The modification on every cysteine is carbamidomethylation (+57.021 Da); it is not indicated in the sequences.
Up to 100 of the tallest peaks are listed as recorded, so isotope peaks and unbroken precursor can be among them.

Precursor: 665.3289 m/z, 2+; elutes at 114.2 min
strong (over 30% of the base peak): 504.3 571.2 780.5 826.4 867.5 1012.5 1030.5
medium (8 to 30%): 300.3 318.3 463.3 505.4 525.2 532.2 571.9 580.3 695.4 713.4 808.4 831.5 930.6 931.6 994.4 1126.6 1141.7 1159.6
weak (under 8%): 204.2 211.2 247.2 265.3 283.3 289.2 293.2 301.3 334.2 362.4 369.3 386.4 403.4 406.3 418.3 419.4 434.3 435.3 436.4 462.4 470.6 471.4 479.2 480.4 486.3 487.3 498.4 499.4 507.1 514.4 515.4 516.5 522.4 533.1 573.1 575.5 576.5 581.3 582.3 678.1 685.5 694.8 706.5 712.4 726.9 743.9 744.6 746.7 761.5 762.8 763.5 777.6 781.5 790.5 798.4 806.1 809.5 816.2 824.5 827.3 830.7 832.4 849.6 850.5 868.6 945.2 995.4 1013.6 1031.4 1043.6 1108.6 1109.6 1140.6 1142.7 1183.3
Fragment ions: 204.2 [y2] | 318.3 [y3] | 504.3 [y4] | 780.5 [y6] | 867.5 [y7] | 434.3 [y7^2] | 1030.5 [y8] | 1159.6 [y9] | 580.3 [y9^2] | 463.3 [b4] | 713.4 [b6] | 826.4 [b7] | 1012.5 [b8] | 1126.6 [b9] | 486.3 [y4-H2O] | 487.3 [y4-NH3] | 763.5 [y6-NH3] | 849.6 [y7-H2O] | 850.5 [y7-NH3] | 1141.7 [y9-H2O] | 695.4 [b6-H2O] | 808.4 [b7-H2O] | 1109.6 [b9-NH3] | 435.3 [a4] | 300.3 [b3 or y3-H2O] | 505.4 [y4+i] | 781.5 [y6+i] | 809.5 [b7-H2O+i] | 827.3 [b7+i] | 868.6 [y7+i] | 1031.4 [y8+i] | 1142.7 [y9-H2O+i]
Candidates, best first:
1. GLEYSYLWNGK, probability 99%
Elemental formula: C63H88N14O18
Matched intensity: 61%
Bond coverage: 8 of 10

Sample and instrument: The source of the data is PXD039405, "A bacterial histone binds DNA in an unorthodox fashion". Sample details: organism: Bdellovibrio bacteriovorus; material: cells; extract: sucrose gradient top fraction (soluble cytosolic proteins); method: LTQ Orbitrap Velos, CID, 120 min stepped gradient. Enzyme: trypsin. Fragmentation | CID. Fragment m/z values are accurate only to about 0.5.